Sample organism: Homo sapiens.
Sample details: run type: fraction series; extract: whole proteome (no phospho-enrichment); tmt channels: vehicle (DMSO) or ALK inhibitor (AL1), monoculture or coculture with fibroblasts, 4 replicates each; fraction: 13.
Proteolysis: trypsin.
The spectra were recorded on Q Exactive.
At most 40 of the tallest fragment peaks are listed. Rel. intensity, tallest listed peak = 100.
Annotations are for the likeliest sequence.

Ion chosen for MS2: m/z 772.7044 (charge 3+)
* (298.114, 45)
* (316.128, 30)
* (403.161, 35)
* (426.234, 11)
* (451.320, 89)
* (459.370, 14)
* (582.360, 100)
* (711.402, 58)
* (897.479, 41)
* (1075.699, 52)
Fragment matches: 451.320 is y1 +K[+304.2071] | 582.360 is y2 +M | 711.402 is y3 +E | 897.479 is y4 +W | 316.128 is b2 +[+42.0106]-SW | 403.161 is b3 +S
Best hit: [+42.0106]-SWSPSLTTQTC[+57.0215]GAWEMK[+304.2071]
Estimated probability: 90%
PTMs: acetylation on the N-terminus, carbamidomethylation on C11 and a TMTpro tag on K17
Chemical formula: C95[13C]7H155N23[15N]2O32S2
Theoretical neutral mass: 2315.0887 Da
Precursor error: +1.2 ppm
Source protein: Inhibitor of nuclear factor kappa-B kinase subunit beta (IKBKB, O14920)
Species: Homo sapiens
Precursor neutral mass: 2315.091 Da